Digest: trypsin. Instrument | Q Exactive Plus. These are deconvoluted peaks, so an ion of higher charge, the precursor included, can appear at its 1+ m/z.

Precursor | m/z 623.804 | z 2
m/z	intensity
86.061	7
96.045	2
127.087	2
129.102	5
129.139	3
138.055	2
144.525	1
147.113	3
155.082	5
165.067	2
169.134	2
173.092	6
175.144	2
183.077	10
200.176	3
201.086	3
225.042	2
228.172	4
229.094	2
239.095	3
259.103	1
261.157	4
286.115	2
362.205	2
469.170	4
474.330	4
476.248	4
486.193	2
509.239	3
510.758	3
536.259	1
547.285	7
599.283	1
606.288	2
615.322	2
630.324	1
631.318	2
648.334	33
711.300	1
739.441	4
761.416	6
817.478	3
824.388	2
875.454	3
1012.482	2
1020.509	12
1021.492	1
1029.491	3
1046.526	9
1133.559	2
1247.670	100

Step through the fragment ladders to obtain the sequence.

Charge 2+ and m/z 623.804 put the neutral mass of the precursor at 1245.593 Da.

The y series is read from the C-terminus and starts from water plus a proton (19.018):
y1 147.113: +128.095 = K
y2 261.157: +114.044 = N
y3 362.205: +101.048 = T
y4 476.248: +114.043 = N
y5 547.285: +71.037 = A
y6 648.334: +101.049 = T
y7 761.416: +113.082 = L/I
y8 875.454: +114.038 = N
y10 1046.526: +171.072 = possibly G + N (order not shown)
y11 1133.559: +87.033 = S
Last y ion to whole peptide (MH+): 113.04 = A with the terminal +42.01

b series | from N-terminus | start H+ (1.007):
b2 201.086: +200.079 = possibly A + E, or C + P (order not shown)
b ion 486.193: +285.107 = residues not identified by this step
b ion 599.283: +113.090 = L/I

From these steps alone: [+42.0106]-AS(171.072 Da)NLTANTNK. L stands for leucine or isoleucine, which have the same mass.

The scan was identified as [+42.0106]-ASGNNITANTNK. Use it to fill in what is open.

171.072 Da is GN, whose residues add up to 171.064.
Peptide mass: 1245.595 Da (calculated).

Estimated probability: 0.85
Assigned peaks:
648.334,y6
183.077,b2-H2O
1046.526,y10
86.061,a1
547.285,y5
173.092,a2
761.416,y7
129.102,y1-H2O
476.248,y4
469.170,b5-NH3
261.157,y2
1029.491,y10-NH3
875.454,y8
201.086,b2
147.113,y1
486.193,b5
362.205,y3
1133.559,y11
286.115,int GNN
599.283,b6
630.324,y6-H2O
259.103,int SGN